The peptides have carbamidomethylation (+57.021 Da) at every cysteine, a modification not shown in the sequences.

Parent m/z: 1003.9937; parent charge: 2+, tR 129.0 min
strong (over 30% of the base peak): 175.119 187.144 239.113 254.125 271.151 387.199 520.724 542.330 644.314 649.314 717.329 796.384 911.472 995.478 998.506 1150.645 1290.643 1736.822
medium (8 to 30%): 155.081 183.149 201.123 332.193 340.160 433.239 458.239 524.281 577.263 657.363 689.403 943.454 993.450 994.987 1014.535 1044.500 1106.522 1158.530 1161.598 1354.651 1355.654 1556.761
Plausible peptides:
1. NRPSFDAILYYYQSGGR | 90%
Modifications: none
Calculated monoisotopic mass: 2005.9646 Da
Error: +4.1 ppm
Cleavages seen: 5 of 16
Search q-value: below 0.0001
Assignments: 175.119 is y1, 254.125 is b2-NH3, 271.151 is b2, 717.329 is b6, 994.987 is parent-H2O^2, 995.478 is parent-NH3^2, 1014.535 is b9, 1106.522 is y9, 1290.643 is y11, 1736.822 is y15

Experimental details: Sample: Mus musculus. Conditions of this sample: genotype: wild type. Protease for the digest: trypsin. Instrument: Q Exactive Plus; fragmentation: HCD.